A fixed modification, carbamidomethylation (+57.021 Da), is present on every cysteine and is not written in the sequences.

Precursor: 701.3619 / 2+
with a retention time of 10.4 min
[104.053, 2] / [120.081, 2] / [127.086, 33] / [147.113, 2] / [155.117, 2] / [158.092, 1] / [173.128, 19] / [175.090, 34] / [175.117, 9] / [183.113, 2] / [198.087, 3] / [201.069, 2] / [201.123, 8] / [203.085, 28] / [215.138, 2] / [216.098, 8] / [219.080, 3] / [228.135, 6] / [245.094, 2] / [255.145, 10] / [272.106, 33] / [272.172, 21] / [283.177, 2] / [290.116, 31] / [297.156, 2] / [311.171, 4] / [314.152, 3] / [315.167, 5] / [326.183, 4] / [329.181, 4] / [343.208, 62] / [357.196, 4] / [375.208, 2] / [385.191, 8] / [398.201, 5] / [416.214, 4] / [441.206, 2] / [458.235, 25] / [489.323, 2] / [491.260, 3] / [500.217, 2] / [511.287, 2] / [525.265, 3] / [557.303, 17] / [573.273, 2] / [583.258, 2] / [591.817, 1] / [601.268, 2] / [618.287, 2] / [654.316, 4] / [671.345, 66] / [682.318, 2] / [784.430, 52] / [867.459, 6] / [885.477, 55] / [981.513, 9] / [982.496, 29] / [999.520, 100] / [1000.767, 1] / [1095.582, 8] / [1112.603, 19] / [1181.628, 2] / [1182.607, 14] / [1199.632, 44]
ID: AMSLNTLNVDAPR 99%
Molecular formula: C58H100N18O20S
Precursor mass error: +0.7 ppm
Bonds covered: 11 of 12
Observed mass: 1400.709 Da
Fragment assignments: [(104.053, "immonium M"), (158.092, "y1-NH3"), (173.128, "internal-SL-CO"), (175.090, "a2"), (175.117, "y1"), (183.113, "internal-SL-H2O"), (198.087, "internal-NT-H2O"), (201.069, "internal-MS-H2O"), (201.123, "internal-SL"), (203.085, "b2"), (215.138, "internal-TL"), (216.098, "internal-NT"), (219.080, "internal-MS"), (228.135, "internal-LN"), (255.145, "y2-NH3"), (272.106, "b3-H2O"), (272.172, "y2"), (290.116, "b3"), (297.156, "internal-SLN-H2O"), (311.171, "internal-LNT-H2O"), (315.167, "internal-SLN"), (326.183, "y3-NH3"), (329.181, "internal-LNT"), (343.208, "y3"), (385.191, "b4-H2O"), (416.214, "internal-SLNT"), (441.206, "y4-NH3"), (458.235, "y4"), (491.260, "y9-H2O++"), (500.217, "b5-NH3"), (557.303, "y5"), (601.268, "b6-NH3"), (618.287, "b6"), (654.316, "y6-NH3"), (671.345, "y6"), (784.430, "y7"), (867.459, "y8-H2O"), (885.477, "y8"), (981.513, "y9-H2O"), (982.496, "y9-NH3"), (999.520, "y9"), (1095.582, "y10-NH3"), (1112.603, "y10"), (1181.628, "y11-H2O"), (1182.607, "y11-NH3"), (1199.632, "y11")]

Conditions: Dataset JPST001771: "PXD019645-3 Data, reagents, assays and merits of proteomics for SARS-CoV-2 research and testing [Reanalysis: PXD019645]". Protease used: trypsin. The data come from Orbitrap Fusion Lumos.